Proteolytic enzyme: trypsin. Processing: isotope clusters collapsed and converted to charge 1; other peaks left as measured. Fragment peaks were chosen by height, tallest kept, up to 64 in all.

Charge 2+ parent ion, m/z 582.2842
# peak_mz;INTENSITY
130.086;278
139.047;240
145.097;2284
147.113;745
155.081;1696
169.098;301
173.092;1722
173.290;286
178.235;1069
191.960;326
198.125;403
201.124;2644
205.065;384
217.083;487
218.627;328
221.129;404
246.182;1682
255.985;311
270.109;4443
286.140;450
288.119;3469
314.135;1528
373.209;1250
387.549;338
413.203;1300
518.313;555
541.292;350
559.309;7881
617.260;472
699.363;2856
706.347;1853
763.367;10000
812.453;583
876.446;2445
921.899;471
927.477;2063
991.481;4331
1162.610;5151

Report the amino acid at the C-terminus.
Lysine, K.

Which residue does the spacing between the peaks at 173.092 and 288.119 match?
With a residue mass of 115.027, aspartate (D) matches the gap of 115.027.

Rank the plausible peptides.
1. ATDIGM(+15.99)PTDVK (99%)

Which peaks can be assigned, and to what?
{"147.113": "y1 +K", "246.182": "y2 +V", "559.309": "y5 +PTD", "706.347": "y6 +M(+15.99)", "763.367": "y7 +G", "876.446": "y8 +I", "991.481": "y9 +D", "173.092": "b2 +AT", "288.119": "b3 +D", "130.086": "y1-NH3", "541.292": "y5-H2O", "812.453": "y8-CH4SO", "927.477": "y9-CH4SO", "155.081": "b2-H2O", "270.109": "b3-H2O", "145.097": "a2", "205.065": "int. GM(+15.99)", "217.083": "int. TD", "286.140": "int. DIG", "314.135": "int. PTD", "413.203": "int. PTDV"}

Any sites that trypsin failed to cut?
The peptide contains none.

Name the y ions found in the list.
y1, y2, y5, y6, y7, y8 and y9.

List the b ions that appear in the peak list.
b2 and b3.

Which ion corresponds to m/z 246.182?
You are looking at y2 at m/z 246.182, which corresponds to the last 2 residues (VK), charge 1+.